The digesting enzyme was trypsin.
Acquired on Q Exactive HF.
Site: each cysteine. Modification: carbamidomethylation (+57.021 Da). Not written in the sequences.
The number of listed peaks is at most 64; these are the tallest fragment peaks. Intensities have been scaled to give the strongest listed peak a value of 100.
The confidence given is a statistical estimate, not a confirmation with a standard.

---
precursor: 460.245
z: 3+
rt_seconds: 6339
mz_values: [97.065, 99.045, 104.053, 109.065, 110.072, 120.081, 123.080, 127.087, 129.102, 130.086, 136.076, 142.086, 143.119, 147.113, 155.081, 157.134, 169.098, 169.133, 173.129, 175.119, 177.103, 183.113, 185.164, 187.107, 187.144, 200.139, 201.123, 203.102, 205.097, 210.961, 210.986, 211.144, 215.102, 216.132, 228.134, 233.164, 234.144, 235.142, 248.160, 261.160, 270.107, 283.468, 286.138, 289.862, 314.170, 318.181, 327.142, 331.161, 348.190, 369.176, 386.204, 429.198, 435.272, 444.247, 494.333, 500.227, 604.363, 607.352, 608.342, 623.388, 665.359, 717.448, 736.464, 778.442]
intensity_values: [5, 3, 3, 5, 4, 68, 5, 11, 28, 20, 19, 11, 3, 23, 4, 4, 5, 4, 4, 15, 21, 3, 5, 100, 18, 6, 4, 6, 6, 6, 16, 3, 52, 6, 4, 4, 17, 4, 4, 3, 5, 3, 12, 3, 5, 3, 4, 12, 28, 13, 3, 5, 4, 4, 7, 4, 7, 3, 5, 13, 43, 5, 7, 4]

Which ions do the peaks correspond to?
y1 = 147.113, y2 = 234.144, y3 = 348.190, y5 = 608.342, y6 = 665.359, y7 = 778.442, b2 = 215.102, b3 = 314.170, b4 = 429.198, b5 = 500.227, y1-H2O = 129.102, y1-NH3 = 130.086, y2-H2O = 216.132, y3-NH3 = 331.161, y4-NH3 = 444.247, a2 = 187.107, internal GF-CO = 177.103, internal LN-CO = 200.139, internal GF = 205.097, internal LN = 228.134, internal FL-CO = 233.164, internal FL = 261.160, internal VDA = 286.138, internal IGF = 318.181, imm F = 120.081

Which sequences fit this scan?
DVVDATIGFLNSK
Est. probability: 99%

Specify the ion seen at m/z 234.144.
The annotation at m/z 234.144 is y2, which stands for the last 2 residues (SK), charge 1+.

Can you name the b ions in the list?
b2, b3, b4 and b5.

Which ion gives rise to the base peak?
Ion a2 is the peak at m/z 187.107: the first 2 residues (DV), charge 1+, minus CO.

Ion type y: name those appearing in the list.
y1, y2, y3, y5, y6 and y7.